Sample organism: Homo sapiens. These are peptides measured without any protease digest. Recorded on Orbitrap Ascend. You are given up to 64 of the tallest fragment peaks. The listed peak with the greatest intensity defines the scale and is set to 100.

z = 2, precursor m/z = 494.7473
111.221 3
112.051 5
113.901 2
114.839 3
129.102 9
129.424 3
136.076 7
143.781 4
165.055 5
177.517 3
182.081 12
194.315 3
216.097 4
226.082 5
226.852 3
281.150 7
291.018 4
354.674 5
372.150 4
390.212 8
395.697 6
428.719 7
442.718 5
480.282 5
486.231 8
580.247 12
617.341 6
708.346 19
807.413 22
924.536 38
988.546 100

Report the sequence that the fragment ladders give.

The precursor ion at m/z 494.7473 carries charge 2+, so its neutral mass is 987.480 Da.

The y series goes from the C-terminus, and its starting value is water plus a proton (19.018):
y1 182.081: +163.063 = Y
y2 281.150: +99.069 = V
y4 480.282: +199.132 = a gap consistent with A + K
y5 617.341: +137.059 = H
Beyond the last y ion, up to the whole peptide (MH+): 371.15 = an unresolved gap

b ladder, read from the N-terminal end, beginning with a proton (1.007):
b ion 372.150: +371.143 = an unresolved gap
b ion 580.247: +208.097 = a gap consistent with A + H
b ion 708.346: +128.099 = K
b ion 807.413: +99.067 = V
Last b ion to whole peptide (MH+, less water): 163.06 = Y

From b 580.247, y 480.282 and the neutral mass: 71.03 = A

From these steps alone: [gap 371.143]HAKVY.

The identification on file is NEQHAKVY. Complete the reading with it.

NEQ accounts for the 371.143 gap (calc. 371.144).
The whole peptide comes to 987.477 Da, against 987.480 measured.

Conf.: 0.99
Fragment assignments:
imm Y	136.076
y1	182.081
a2	216.097
b2-H2O	226.082
y2	281.150
b6++	354.674
b3	372.150
b7-NH3++	395.697
y7-H2O++	428.719
y4	480.282
prec-NH3++	486.231
b5	580.247
y5	617.341
b6	708.346
b7	807.413